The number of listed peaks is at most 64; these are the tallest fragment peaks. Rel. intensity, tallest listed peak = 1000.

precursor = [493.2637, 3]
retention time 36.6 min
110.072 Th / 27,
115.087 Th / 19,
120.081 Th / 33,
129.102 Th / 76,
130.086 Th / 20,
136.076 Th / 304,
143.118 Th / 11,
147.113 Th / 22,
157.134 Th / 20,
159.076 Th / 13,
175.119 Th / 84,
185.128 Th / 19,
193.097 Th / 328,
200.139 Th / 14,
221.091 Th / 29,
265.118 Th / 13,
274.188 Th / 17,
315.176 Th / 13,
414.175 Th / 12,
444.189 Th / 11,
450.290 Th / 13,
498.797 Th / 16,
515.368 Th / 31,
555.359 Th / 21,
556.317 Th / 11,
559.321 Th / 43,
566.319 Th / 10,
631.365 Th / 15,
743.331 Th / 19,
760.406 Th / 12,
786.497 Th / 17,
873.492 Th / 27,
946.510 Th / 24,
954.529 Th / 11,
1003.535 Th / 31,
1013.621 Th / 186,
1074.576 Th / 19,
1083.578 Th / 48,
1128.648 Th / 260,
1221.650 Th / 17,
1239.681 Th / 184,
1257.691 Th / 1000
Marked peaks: 1257.691 = y10, 193.097 = a2, 136.076 = imm. Y, 1128.648 = y9, 1013.621 = y8, 1239.681 = y10-H2O, 175.119 = y1, 515.368 = y4, 221.091 = b2, 786.497 = y6, 498.797 = y8-NH3 2+, 200.139 = y3-NH3 2+, 450.290 = y7 2+, 556.317 = y9-NH3 2+
Candidate: GYEDNIRDVIKR, 0.99
Modified residues: none; Mass error: +0.5 ppm; Cleavages seen: 7 of 11; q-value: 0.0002; Protein's organism: Candida albicans; Neutral mass: 1476.769 Da; Stretches of unproven order: G1-Y2, R7-D8, V9-K11

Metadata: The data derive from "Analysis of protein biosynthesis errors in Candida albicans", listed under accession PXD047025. Sample source (organism): Candida albicans. Conditions of this sample: strain: T0; genotype: wild type; material: cells; medium: YPD; time: exponential phase (OD 1.0-1.5). Proteolysis was carried out with trypsin. Analysis was carried out on Q Exactive.